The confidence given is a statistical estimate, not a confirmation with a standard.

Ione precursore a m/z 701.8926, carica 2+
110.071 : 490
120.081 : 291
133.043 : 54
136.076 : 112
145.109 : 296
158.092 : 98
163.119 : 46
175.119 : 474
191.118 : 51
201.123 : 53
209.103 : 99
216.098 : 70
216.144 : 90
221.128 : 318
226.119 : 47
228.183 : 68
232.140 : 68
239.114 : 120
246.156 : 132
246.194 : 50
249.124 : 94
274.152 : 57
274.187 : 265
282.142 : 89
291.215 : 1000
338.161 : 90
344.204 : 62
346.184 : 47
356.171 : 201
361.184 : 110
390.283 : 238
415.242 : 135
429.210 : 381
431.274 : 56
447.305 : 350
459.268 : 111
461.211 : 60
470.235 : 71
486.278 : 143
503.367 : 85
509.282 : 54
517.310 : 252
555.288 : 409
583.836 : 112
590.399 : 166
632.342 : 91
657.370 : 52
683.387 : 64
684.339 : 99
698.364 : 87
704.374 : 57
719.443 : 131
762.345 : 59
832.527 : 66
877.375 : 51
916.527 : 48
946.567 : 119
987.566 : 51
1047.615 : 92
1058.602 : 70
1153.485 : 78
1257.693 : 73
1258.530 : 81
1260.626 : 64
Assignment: FAHTNIESLVK(itraq4) (0.99)
Modified residues: an iTRAQ 4-plex tag on K11
Elemental formula: C61[13C]3H103N16[15N]O18
Backbone bonds with an ion: 8 of 10
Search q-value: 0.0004
Protein: Protein disulfide-isomerase A3 (Pdia3, P27773)
Species: Mus musculus
Order not shown by the fragments: F1-H3
Peak labels: 110.071 = Imm-H, 120.081 = Imm-F, 145.109 = intact tag, 191.118 = a2, 274.187 = y1-NH3, 291.215 = y1, 338.161 = b3-H2O, 356.171 = b3, 390.283 = y2, 503.367 = y3, 583.836 = y9-H2O++, 590.399 = y4, 684.339 = b6, 719.443 = y5, 832.527 = y6, 946.567 = y7, 1047.615 = y8

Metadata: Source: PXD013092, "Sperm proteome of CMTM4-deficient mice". Taxonomy: Mus musculus. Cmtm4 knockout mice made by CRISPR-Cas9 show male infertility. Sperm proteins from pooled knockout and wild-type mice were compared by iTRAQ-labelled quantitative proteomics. Recorded for this sample: material: sperm; itraq mix: Cmtm4 knockout and wild type. The peptides come from proteins digested with trypsin. Acquisition instrument: Q Exactive.